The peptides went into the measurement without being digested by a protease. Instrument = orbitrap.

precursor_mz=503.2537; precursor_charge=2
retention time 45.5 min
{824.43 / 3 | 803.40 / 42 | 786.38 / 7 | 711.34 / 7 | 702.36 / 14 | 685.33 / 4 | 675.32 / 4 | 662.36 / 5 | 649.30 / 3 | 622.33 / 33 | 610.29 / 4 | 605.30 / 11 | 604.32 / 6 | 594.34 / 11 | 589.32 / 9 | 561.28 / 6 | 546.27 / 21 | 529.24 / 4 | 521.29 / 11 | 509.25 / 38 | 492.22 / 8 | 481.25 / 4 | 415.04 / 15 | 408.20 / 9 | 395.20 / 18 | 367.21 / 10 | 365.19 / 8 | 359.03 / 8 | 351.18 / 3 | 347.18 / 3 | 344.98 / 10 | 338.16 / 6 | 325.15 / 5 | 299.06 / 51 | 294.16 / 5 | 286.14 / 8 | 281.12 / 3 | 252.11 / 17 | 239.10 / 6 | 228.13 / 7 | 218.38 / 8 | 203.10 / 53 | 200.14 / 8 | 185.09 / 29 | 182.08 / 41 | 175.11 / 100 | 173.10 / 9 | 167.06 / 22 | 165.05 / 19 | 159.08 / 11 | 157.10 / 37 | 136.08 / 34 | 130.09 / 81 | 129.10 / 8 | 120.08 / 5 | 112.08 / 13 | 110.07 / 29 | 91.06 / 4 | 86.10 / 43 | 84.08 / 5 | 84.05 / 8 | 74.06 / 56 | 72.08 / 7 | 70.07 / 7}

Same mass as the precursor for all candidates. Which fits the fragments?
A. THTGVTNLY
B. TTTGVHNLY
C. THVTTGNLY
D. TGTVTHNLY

B = TTTGVHNLY.

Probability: 0.99
Annotated peaks: 182.08 [y1], 546.27 [y4], 702.36 [y6], 803.40 [y7], 203.10 [b2], 711.34 [b7], 824.43 [b8], 529.24 [y4-NH3], 685.33 [y6-NH3], 786.38 [y7-NH3], 185.09 [b2-H2O], 286.14 [b3-H2O], 74.06 [a1], 175.11 [a2], 129.10 [internal-GV-CO], 157.10 [internal-GV], 159.08 [internal-TG], 200.14 [internal-NL-CO], 228.13 [internal-NL], 252.11 [internal-HN], 294.16 [internal-GVH], 351.18 [internal-VHN], 365.19 [internal-HNL], 395.20 [internal-TGVH], 408.20 [internal-GVHN], 72.08 [Imm-V], 86.10 [Imm-L/I], 110.07 [Imm-H], 136.08 [Imm-Y]